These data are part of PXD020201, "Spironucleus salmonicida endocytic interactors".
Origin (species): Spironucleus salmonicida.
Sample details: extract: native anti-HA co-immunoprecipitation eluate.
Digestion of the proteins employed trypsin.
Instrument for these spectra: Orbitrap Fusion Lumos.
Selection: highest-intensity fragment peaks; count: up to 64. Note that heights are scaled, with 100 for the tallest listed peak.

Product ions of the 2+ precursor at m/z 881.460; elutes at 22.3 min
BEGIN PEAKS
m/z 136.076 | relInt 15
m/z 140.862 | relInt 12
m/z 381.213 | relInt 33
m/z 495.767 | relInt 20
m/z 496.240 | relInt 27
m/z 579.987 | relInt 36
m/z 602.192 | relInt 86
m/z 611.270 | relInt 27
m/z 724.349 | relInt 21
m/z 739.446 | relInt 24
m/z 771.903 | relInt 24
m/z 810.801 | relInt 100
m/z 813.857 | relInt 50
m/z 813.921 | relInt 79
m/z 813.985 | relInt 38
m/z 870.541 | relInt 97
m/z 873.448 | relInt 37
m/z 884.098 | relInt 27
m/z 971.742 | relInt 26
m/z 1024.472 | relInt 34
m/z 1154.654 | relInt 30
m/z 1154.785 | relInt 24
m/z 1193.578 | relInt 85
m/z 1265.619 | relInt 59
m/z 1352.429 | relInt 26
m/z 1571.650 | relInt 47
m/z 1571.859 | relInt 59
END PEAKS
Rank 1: KLQQAGINNAIDDYAK (very likely, 90%)
Explained intensity: 20%
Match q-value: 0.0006
Taxon: Spironucleus salmonicida
Order not fixed by the main ion series: K1-A5, G6-I7, N8-A10, Y14-K16
Peak labels:
1193.578,y11
381.213,y3
496.240,y4
611.270,y5
739.446,b7
724.349,y6
136.076,imm. Y